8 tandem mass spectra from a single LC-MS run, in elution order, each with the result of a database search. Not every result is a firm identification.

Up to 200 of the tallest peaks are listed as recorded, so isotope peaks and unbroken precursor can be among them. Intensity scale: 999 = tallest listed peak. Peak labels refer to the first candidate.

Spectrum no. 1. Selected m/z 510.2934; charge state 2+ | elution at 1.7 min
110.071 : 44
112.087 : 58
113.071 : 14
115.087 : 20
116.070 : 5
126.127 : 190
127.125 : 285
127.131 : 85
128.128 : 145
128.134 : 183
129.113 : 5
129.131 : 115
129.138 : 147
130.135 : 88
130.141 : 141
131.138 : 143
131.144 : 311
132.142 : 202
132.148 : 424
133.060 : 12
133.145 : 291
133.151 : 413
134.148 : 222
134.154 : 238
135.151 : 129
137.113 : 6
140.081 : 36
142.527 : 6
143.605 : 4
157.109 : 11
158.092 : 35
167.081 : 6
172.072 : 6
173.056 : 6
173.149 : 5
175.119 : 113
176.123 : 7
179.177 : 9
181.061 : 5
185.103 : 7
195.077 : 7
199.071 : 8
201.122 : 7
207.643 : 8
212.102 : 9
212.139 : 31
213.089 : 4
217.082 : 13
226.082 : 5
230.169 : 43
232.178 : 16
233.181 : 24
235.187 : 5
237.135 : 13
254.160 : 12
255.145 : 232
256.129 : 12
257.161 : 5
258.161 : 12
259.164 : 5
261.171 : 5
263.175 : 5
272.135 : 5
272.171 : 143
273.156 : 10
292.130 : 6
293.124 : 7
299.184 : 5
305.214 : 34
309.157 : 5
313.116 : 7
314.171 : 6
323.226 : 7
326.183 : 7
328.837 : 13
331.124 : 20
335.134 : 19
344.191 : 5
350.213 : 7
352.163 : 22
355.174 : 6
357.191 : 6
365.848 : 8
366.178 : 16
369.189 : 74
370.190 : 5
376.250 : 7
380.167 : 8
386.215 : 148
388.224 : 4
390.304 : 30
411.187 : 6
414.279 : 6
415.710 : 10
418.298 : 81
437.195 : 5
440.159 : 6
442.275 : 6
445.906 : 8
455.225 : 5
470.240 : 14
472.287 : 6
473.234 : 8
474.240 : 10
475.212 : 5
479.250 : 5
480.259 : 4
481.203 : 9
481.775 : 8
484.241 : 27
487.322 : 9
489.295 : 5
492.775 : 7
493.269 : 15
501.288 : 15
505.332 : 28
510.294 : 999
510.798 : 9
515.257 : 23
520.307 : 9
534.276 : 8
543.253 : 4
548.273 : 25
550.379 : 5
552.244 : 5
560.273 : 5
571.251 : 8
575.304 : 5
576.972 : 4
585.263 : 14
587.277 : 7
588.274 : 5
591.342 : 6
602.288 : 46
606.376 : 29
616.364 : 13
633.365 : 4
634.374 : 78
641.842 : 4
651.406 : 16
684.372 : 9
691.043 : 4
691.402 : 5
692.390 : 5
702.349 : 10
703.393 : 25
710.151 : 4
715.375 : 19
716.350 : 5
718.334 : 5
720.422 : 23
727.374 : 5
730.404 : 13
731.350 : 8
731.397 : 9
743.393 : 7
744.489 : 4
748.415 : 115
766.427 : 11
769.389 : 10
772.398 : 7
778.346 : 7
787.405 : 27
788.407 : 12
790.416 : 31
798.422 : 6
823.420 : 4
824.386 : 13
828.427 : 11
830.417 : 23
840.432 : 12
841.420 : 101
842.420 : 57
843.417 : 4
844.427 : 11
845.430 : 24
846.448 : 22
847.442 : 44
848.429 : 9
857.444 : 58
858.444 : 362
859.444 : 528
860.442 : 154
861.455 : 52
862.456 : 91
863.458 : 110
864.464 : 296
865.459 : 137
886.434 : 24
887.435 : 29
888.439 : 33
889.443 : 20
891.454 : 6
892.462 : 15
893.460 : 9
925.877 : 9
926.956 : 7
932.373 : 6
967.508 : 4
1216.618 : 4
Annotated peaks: no assignments
Proposed peptides: no peptide assigned

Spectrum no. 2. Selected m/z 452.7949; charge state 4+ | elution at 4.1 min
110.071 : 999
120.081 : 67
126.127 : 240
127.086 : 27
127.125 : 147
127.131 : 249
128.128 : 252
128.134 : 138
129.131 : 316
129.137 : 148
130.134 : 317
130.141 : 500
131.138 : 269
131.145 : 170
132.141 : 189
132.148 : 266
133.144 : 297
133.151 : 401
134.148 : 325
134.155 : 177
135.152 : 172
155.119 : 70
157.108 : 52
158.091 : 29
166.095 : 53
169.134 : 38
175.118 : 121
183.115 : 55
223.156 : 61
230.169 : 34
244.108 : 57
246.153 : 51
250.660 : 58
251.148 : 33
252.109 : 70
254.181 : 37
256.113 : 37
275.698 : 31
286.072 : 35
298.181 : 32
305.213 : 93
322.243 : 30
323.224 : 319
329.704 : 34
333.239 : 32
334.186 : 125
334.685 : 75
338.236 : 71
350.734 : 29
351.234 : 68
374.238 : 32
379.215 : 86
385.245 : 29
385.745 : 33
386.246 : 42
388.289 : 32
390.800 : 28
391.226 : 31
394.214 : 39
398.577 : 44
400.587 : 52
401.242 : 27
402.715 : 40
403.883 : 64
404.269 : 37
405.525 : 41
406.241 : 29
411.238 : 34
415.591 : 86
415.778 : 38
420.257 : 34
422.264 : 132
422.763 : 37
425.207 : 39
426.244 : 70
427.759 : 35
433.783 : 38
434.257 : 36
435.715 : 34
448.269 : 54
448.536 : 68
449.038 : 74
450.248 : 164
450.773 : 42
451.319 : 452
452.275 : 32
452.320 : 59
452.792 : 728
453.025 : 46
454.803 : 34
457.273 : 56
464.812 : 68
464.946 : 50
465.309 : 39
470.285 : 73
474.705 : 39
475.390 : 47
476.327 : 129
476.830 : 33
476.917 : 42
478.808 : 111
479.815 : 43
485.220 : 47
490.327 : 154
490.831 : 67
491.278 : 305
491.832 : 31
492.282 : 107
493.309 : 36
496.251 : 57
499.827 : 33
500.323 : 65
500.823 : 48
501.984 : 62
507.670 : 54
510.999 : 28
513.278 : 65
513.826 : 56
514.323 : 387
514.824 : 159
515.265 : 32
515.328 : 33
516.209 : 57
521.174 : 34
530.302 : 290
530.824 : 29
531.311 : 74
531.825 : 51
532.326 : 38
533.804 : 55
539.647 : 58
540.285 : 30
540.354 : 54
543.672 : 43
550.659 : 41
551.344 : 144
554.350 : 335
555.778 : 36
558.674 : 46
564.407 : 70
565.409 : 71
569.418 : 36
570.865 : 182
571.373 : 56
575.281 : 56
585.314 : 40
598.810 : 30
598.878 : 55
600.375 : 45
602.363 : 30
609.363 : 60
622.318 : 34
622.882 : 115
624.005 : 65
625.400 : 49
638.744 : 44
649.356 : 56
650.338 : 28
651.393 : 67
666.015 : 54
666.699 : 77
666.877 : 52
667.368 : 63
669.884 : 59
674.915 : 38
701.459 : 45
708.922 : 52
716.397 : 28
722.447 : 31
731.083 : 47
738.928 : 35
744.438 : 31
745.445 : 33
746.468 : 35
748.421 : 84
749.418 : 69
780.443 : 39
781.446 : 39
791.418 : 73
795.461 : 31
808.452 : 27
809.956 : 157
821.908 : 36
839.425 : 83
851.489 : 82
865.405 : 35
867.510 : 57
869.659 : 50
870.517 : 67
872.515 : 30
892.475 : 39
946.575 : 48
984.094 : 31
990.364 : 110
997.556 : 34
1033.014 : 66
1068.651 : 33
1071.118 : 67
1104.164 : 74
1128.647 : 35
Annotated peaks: no assignments
Proposed peptides: unknown

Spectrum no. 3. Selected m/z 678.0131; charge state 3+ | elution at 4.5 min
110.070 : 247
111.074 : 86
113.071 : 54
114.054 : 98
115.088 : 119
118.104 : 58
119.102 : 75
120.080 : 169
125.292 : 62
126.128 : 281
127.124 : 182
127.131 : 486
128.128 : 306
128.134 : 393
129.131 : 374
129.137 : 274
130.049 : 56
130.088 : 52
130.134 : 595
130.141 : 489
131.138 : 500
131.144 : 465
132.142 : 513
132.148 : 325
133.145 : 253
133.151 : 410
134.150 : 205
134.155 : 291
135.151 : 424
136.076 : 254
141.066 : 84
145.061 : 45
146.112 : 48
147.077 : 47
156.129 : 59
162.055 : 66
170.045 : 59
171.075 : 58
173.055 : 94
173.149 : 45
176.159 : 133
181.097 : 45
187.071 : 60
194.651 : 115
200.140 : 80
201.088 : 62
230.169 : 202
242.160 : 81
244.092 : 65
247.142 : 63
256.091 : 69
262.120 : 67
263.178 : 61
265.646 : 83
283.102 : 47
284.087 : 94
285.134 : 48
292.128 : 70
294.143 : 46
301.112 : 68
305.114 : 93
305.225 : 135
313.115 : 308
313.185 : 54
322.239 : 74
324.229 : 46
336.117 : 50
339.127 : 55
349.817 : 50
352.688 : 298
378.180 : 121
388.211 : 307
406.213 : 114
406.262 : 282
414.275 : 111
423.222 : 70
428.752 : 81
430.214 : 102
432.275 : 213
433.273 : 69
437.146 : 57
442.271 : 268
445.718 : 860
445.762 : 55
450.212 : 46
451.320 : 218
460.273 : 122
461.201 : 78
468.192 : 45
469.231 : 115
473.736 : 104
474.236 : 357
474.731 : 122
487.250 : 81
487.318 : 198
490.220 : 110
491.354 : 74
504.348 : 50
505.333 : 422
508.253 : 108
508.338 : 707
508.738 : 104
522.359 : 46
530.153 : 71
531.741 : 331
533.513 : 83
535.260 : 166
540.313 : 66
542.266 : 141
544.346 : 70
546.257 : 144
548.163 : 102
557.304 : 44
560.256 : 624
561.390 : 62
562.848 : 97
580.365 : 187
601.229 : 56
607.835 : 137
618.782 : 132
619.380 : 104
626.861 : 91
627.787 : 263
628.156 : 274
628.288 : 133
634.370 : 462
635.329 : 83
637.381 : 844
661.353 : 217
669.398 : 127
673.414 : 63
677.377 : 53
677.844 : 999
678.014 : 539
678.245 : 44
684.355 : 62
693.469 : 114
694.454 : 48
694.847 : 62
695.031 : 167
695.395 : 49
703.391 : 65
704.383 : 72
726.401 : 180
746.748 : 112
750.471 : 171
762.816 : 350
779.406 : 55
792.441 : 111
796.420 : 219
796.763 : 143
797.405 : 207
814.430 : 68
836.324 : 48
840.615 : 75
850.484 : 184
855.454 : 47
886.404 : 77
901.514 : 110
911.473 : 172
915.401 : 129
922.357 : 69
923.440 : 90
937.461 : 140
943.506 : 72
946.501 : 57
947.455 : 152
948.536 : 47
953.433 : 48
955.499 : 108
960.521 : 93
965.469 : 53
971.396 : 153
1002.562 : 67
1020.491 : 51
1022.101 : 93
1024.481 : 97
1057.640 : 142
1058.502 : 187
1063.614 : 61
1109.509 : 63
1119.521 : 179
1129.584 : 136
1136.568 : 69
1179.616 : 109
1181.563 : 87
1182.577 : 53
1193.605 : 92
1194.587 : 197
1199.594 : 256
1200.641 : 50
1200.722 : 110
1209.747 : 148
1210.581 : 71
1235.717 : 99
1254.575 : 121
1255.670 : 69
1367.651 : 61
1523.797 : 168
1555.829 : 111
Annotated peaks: y1+ +K(+304.21) (451.320) | y2+ +G (508.338) | y3+ +E (637.381) | y4+ +L (750.471) | b10+ (1119.521) | y3-H2O+ (619.380) | precursor+++ (678.014) | imm. F (120.080) | imm. Y (136.076) | reporter (126.128) | reporter (127.124) | reporter (127.131) | reporter (128.128) | reporter (128.134) | reporter (129.131) | reporter (129.137) | reporter (130.134) | reporter (130.141) | reporter (131.138) | reporter (131.144) | reporter (132.142) | reporter (132.148) | reporter (133.145) | reporter (133.151) | reporter (134.150) | reporter (134.155) | reporter (135.151)
Proposed peptides: {"(+42.01)-MSGFSPELIDYLEGK(+304.21)": "65%", "something else": "35%"}

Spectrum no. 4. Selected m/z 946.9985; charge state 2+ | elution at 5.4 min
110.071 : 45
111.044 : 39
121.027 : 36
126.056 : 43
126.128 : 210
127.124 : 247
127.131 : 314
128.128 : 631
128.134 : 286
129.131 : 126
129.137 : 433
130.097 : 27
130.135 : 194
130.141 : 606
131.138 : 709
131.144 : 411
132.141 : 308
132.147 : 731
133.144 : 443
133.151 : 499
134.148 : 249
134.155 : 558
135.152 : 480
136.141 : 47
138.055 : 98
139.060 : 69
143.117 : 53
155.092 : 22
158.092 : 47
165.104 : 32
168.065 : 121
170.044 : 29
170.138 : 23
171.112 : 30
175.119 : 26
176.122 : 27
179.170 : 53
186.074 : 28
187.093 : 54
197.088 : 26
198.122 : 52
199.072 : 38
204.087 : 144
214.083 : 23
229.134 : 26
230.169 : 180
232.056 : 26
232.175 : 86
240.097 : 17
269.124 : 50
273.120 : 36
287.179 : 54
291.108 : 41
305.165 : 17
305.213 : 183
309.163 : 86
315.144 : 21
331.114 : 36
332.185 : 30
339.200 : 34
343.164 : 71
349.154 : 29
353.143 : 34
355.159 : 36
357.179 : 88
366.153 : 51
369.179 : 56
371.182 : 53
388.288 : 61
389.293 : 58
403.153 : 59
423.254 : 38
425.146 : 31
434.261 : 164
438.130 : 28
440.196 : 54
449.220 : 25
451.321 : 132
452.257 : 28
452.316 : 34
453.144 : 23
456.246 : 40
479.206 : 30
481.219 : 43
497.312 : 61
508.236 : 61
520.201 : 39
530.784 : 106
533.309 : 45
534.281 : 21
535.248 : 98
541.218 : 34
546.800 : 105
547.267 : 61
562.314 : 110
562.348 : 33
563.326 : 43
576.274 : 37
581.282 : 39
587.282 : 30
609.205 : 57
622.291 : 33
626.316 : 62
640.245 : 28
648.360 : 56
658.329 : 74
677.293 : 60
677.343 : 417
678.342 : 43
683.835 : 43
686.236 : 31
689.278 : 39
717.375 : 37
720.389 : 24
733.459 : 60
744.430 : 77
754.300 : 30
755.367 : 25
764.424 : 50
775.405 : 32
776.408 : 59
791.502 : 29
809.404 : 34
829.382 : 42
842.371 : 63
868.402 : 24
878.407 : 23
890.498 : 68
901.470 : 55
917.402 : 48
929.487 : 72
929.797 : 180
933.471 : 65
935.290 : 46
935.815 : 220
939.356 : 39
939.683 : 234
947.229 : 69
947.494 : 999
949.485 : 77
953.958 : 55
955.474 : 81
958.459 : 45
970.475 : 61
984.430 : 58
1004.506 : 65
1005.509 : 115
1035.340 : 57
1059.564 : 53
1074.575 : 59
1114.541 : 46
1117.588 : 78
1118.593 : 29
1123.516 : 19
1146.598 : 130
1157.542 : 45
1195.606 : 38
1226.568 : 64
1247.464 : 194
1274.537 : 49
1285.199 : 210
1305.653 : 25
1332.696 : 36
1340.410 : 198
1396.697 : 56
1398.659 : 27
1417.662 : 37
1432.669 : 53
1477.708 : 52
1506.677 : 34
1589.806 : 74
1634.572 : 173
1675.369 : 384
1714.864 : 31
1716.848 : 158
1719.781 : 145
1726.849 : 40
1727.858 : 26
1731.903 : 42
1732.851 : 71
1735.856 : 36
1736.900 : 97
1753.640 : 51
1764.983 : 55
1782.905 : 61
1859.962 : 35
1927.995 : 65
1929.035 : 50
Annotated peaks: y1+ +K(+304.21) (451.321) | y5+ (1004.506) | y6+ +I (1117.588) | b1+ +(+304.21)-E (434.261) | b2+ +Q (562.314) | b3+ +D (677.343) | b4+ +V (776.408) | y2-H2O+ (562.348) | tag ion (305.213) | reporter (126.128) | reporter (127.124) | reporter (127.131) | reporter (128.128) | reporter (128.134) | reporter (129.131) | reporter (129.137) | reporter (130.135) | reporter (130.141) | reporter (131.138) | reporter (131.144) | reporter (132.141) | reporter (132.147) | reporter (133.144) | reporter (133.151) | reporter (134.148) | reporter (134.155) | reporter (135.152) | b3+ M+1 (678.342) | y6+ M+1 (1118.593)
Proposed peptides: {"(+304.21)-EQDVITC(+57.02)YEK(+304.21)": "70%", "something else": "30%"}

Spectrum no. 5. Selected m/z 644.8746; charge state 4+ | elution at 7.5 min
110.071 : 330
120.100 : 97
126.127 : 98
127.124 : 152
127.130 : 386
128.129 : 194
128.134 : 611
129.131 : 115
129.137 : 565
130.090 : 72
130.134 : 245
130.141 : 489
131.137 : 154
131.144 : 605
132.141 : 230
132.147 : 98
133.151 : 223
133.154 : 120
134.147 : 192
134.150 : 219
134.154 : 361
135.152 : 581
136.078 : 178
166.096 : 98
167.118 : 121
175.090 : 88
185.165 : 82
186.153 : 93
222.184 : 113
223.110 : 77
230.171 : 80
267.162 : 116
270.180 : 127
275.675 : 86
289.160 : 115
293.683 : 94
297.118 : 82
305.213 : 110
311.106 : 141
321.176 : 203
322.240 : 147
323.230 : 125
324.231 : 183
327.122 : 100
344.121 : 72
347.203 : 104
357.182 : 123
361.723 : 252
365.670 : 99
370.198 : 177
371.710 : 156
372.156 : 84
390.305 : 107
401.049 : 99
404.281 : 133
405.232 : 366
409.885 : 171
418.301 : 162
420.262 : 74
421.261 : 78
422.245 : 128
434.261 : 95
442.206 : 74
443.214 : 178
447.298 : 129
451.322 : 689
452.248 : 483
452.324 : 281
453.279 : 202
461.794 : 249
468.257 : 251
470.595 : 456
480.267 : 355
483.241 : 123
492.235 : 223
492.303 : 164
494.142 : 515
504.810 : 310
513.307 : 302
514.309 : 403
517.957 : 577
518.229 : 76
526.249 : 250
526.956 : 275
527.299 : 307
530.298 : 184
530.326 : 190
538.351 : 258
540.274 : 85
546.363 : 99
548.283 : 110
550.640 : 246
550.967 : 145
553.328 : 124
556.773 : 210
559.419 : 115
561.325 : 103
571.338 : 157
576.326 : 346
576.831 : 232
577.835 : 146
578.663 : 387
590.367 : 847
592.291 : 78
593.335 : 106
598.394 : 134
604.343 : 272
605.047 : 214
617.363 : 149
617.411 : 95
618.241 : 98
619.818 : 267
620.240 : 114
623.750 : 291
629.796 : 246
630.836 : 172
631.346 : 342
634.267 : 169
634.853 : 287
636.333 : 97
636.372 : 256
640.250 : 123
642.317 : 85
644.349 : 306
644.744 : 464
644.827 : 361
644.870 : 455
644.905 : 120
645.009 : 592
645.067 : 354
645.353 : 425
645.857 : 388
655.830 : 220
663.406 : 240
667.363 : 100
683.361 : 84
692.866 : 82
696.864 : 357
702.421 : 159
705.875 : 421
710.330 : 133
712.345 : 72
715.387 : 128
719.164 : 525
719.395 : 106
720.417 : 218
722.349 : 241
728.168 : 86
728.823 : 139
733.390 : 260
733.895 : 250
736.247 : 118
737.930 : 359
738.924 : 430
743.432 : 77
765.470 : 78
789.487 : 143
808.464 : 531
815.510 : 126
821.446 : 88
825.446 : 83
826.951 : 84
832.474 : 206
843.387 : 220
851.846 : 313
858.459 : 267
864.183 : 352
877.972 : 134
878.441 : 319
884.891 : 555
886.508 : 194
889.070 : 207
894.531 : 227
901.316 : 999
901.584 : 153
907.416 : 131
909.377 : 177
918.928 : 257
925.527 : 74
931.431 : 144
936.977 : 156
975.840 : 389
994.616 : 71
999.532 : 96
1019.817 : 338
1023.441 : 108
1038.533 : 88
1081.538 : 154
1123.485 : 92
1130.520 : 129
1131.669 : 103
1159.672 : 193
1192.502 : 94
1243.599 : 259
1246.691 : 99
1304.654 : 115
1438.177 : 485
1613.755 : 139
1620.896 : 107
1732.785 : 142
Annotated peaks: no assignments
Proposed peptides: none found

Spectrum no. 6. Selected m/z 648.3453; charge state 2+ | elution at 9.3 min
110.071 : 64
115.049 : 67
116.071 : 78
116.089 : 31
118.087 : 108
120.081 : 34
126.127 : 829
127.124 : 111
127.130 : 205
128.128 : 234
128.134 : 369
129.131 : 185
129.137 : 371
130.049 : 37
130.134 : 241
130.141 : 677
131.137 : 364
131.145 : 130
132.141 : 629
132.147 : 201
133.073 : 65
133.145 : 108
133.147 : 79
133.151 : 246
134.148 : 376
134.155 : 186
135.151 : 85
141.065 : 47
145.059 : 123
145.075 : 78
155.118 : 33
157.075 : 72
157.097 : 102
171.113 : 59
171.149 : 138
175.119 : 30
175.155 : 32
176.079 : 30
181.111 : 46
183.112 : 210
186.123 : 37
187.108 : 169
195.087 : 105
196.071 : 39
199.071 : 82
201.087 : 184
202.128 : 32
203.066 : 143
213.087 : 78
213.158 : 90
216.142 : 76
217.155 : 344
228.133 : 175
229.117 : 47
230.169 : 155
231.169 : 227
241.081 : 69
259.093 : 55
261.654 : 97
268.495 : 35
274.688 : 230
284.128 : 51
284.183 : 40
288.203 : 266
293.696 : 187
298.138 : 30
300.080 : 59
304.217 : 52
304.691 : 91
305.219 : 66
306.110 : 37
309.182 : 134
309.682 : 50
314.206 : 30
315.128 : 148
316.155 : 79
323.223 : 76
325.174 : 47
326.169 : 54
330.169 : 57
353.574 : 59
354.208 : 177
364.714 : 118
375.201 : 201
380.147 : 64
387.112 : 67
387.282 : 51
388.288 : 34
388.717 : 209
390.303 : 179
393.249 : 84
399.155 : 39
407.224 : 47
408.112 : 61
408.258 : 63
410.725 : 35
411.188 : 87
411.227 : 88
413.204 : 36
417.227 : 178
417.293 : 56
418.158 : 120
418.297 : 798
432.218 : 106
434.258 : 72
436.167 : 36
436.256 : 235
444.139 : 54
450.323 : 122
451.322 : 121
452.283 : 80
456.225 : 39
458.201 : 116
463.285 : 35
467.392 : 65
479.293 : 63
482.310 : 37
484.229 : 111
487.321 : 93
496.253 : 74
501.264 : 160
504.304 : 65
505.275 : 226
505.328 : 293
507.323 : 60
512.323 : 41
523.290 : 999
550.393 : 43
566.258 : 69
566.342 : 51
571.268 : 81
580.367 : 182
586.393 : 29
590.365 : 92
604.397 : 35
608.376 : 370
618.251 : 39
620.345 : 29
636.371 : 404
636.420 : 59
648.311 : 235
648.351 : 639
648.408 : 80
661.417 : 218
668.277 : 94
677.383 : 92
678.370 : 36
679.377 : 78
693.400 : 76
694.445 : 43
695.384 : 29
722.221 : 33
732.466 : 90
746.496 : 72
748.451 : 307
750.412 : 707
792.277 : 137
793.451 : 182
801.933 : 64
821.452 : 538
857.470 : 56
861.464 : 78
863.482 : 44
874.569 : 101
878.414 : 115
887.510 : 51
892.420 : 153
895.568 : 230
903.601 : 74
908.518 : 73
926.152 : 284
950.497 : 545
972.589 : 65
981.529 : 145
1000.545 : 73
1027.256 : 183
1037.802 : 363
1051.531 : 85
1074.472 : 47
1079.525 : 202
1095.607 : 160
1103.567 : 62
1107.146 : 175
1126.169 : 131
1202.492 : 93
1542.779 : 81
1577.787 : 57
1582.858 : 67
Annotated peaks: no assignments
Proposed peptides: unidentified

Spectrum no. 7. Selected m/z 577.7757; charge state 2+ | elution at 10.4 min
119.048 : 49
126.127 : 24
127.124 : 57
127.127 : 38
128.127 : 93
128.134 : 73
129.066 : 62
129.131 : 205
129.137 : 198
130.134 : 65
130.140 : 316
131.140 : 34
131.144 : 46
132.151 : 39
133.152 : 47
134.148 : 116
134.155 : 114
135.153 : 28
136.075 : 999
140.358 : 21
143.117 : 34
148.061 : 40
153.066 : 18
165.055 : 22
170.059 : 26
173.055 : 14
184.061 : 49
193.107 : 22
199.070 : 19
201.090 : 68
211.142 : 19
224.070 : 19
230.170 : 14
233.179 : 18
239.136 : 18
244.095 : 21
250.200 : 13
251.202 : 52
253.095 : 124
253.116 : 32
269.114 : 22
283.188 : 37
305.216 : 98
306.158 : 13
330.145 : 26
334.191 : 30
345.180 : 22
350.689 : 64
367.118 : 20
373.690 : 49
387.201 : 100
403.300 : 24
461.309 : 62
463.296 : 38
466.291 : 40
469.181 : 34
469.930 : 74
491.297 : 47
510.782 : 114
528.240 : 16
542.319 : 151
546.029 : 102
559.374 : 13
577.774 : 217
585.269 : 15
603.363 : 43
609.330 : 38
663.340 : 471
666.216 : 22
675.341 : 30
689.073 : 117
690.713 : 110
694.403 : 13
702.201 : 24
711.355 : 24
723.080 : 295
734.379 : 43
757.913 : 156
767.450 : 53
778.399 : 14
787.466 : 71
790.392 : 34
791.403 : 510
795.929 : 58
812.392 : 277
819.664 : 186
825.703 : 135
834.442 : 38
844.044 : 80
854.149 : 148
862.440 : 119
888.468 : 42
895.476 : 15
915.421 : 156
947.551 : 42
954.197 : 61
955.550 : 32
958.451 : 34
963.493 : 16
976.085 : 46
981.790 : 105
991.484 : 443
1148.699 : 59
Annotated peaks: no assignments
Proposed peptides: unassigned

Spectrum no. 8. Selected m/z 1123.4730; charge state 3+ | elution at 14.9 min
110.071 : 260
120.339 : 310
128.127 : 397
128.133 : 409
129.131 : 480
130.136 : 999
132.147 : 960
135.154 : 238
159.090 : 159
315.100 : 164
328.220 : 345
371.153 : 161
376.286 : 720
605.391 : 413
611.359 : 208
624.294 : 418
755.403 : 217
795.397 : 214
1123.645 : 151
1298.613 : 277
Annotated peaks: no assignments
Proposed peptides: none found

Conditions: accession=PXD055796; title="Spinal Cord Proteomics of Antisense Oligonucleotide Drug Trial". Organism: Homo sapiens. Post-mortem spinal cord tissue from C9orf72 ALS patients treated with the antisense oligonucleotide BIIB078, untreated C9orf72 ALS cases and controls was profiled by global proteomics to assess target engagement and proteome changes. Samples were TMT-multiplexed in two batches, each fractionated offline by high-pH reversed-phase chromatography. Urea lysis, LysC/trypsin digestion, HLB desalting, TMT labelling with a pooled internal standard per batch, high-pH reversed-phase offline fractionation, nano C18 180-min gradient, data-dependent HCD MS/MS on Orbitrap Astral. Recorded for this sample: run type: fraction series; material: spinal cord tissue; extract: high-pH reversed-phase peptide fraction; fraction: 55. Proteins were digested with trypsin. Which instrument and fragmentation? Orbitrap Astral and HCD.